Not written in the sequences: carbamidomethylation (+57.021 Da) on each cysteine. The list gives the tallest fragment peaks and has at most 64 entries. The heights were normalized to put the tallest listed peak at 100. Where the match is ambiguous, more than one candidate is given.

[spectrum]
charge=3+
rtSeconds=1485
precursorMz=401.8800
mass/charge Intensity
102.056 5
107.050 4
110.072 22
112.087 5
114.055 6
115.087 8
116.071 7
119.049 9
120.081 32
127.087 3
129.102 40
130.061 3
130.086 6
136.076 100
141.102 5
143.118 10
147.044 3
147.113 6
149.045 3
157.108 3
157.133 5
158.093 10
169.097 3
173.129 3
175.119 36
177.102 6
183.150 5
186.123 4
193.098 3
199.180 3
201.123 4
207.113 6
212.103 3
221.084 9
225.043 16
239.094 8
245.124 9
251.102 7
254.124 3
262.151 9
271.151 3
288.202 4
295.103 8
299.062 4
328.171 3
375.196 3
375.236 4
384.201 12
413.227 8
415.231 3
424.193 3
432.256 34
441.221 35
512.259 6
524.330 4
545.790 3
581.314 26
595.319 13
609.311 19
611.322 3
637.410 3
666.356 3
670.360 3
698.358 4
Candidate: (+42.01)-ANRGPAYGLSR
Assignment confidence: firm
PTMs: acetylation on the N-terminus
Precursor error: +2.1 ppm
Bond coverage: 9 of 10
From protein: Transgelin-2 (TAGLN2, P37802)
Peak labels: y1 at 175.12, y2 at 262.15, y3 at 375.24, y4 at 432.26, y5 at 595.32, y6 at 666.36, y10^2 at 545.79, b1 at 114.06, b3 at 384.20, b4 at 441.22, b6 at 609.31, y1-18 at 157.11, y1-17 at 158.09, y2-17 at 245.12, y4-17 at 415.23, b4-17 at 424.19, a4 at 413.23, a6 at 581.31, internal PA-28 at 141.10, internal PA at 169.10, internal LS-28 at 173.13, internal LS at 201.12, internal NR at 271.15, internal NRG at 328.17, imm R-17 at 112.09, imm Y at 136.08

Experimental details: The biological material was derived from Homo sapiens. Conditions of this sample: strain: HUVEC (primary human umbilical vein endothelial cells); material: endothelial cells; treatment: interleukin 1-beta; extract: cytoplasmic fraction; method: Q Exactive, data-dependent acquisition, label-free. Enzymatic digestion was performed using trypsin. The method of fragmentation was HCD.